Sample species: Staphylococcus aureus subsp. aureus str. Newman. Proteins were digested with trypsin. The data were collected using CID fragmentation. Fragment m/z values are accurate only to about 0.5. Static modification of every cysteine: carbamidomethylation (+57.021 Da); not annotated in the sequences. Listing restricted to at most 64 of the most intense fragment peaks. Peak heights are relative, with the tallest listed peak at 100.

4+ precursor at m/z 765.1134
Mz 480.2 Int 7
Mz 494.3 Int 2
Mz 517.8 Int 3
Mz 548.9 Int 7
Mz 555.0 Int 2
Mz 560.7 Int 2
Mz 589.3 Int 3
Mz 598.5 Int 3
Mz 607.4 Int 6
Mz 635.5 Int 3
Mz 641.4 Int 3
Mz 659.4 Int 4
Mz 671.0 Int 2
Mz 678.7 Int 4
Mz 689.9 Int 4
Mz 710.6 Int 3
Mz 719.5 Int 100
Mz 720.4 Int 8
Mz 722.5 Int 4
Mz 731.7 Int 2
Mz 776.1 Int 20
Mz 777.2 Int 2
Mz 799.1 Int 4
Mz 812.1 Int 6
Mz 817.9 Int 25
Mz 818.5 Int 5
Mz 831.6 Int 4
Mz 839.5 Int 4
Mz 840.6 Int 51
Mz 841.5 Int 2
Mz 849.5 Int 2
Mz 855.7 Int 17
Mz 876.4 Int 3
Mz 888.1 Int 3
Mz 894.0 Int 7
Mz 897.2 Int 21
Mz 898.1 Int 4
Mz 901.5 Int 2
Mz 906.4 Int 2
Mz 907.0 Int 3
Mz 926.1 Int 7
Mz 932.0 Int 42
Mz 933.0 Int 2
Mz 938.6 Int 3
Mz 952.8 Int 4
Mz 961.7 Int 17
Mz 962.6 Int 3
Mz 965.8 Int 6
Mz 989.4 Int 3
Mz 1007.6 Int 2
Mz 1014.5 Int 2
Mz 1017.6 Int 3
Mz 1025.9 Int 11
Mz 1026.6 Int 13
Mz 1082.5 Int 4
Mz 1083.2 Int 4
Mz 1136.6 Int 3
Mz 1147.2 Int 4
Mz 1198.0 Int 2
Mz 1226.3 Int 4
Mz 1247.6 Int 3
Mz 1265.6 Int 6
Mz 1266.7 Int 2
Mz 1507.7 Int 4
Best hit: YTNDLGTEIEEIEIPEDHLDRAEEAR
ID confidence: 99%
Modified residues: none | Intensity explained: 69% | Bond coverage: 11 of 25 | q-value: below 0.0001 | Protein: Elongation factor G (fusA, A6QEJ9) | Residues: 186-211 | Organism: Staphylococcus aureus | Neutral mass: 3056.424 Da
Fragment ions: [(494.3, "b4"), (589.3, "b5-18"), (607.4, "b5"), (719.5, "y12^2"), (776.1, "y13^2"), (817.9, "y21^3"), (840.6, "y14^2"), (855.7, "y22^3"), (876.4, "b8-18"), (897.2, "y15^2"), (932.0, "y24^3"), (961.7, "y16^2"), (989.4, "b9-18"), (1007.6, "b9"), (1025.9, "y17^2"), (1082.5, "y18^2"), (1136.6, "b10"), (1147.2, "y19^2"), (1226.3, "y21^2"), (1247.6, "b11-18"), (1265.6, "b11"), (1266.7, "b11 M+1"), (1507.7, "b13")]